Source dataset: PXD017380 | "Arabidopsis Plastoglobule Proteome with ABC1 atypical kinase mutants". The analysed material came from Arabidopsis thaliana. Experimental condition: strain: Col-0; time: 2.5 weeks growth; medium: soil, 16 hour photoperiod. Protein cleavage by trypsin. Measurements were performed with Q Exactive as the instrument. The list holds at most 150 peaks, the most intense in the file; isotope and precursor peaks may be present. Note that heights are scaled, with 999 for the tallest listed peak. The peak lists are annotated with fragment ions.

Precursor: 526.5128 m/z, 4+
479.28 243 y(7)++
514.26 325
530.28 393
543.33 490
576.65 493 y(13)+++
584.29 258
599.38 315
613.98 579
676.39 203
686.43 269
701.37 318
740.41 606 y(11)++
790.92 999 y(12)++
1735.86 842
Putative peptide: DMEFTEQHKAWQQLRR - 90%
PTMs: none
Elemental formula: C91H139N29O27S
Share of listed intensity explained: 37%
Backbone bonds with an ion: 4 of 15
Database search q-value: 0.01